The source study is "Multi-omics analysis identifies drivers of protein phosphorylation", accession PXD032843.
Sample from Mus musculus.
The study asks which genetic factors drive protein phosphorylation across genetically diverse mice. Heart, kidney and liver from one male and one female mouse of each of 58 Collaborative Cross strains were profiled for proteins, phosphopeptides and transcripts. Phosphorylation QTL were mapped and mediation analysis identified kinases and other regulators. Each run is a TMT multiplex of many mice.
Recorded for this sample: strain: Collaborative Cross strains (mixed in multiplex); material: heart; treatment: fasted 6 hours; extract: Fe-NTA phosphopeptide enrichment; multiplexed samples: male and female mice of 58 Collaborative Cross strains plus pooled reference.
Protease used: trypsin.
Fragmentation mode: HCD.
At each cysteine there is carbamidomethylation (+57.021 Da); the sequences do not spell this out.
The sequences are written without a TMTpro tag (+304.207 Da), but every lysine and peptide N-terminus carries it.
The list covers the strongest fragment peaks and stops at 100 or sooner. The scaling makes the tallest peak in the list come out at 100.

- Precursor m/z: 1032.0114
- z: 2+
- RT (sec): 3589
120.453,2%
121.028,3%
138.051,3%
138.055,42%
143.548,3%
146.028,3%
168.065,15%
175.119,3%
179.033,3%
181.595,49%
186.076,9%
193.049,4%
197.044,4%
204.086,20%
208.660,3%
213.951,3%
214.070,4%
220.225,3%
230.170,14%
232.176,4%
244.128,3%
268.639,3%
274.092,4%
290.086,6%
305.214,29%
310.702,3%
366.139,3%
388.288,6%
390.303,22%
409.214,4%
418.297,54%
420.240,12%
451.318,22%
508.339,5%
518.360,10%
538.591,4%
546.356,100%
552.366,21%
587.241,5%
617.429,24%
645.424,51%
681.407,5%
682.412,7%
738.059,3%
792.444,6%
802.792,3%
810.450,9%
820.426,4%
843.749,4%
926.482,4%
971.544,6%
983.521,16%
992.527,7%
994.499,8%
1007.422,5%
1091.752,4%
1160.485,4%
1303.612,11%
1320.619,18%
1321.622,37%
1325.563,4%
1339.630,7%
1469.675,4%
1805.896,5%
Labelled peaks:
451.318,y1
552.366,y2
681.407,y3
810.450,y4
418.297,b1
546.356,b2
645.424,b3
971.544,b7
792.444,y4-H2O
994.499,y6-H3PO4
1320.619,y10-H3PO4
390.303,a1
518.360,a2
617.429,a3
305.214,tag ion
Leading candidate: LQVPGGDS(ph)DEETK - almost certain
Mods: phosphorylation on S8
Precursor mass error: -1.7 ppm
Share of listed intensity explained: 50%
Bonds covered: 8 of 12
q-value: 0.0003
Observed mass: 2062.008 Da
Residues the ladder does not order: P4-D7, S8-D9